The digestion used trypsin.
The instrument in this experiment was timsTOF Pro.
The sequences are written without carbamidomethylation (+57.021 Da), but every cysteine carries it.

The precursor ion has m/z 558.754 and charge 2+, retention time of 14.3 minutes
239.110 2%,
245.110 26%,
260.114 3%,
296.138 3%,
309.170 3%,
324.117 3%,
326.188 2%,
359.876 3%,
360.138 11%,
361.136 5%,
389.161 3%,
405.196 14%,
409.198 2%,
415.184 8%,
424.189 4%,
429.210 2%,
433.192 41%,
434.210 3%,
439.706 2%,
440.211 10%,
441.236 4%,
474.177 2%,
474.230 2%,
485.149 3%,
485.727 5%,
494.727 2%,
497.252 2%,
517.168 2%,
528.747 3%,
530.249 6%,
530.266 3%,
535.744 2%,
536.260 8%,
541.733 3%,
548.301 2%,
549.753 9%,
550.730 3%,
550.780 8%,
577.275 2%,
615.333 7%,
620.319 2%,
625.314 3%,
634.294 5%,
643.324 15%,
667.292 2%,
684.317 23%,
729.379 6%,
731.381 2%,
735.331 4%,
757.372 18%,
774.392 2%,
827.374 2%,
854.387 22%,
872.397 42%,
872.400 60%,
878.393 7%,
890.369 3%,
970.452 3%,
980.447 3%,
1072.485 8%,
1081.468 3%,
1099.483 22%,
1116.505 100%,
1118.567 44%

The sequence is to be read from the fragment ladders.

The precursor at m/z 558.754 with charge 2+ has a neutral mass of 1115.493 Da.

The y ladder begins at 19.018 (water plus a proton) and is read from the C-terminus:
y2 245.110: +226.092 = a gap, perhaps E + P
y3 360.138: +115.028 = D
y4 474.177: +114.039 = N
y6 684.317: +210.140 = a gap, perhaps L/I + P
y8 878.393: +194.076 = a gap, perhaps G + H
Gap between the last y ion and the whole peptide (MH+): 238.11 = a gap, perhaps H + T

b ions, from the N-terminus, starting at a proton (1.007):
b2 239.110: +238.103 = a gap, perhaps H + T
b3 296.138: +57.028 = G
b4 433.192: +137.054 = H
b5 530.249: +97.057 = P
b6 643.324: +113.075 = L/I
b7 757.372: +114.048 = N
b8 872.400: +115.028 = D
Last b -> MH+ - H2O (whole peptide): 226.09 = a gap, perhaps E + P

Partial sequence: [gap 238.103]GHPLND[gap 226.092]. I and L are not distinguished.

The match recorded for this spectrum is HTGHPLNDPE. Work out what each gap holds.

HT accounts for the 238.103 gap (calc. 238.107).
PE accounts for the 226.092 gap (calc. 226.095).
Whole peptide: calculated 1115.500 Da, measured 1115.493.

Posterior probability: 0.99
Fragment ions: y2 245.110 | y3 360.138 | y4 474.177 | y6 684.317 | y8 878.393 | y8 2+ 439.706 | b2 239.110 | b3 296.138 | b4 433.192 | b5 530.249 | b6 643.324 | b7 757.372 | b8 872.400 | y6-NH3 667.292 | b4-H2O 415.184 | b6-H2O 625.314 | b8-H2O 854.387 | a4 405.196 | a6 615.333 | a7 729.379 | precursor-H2O 2+ 549.753 | precursor 1116.505 | internal PLND 440.211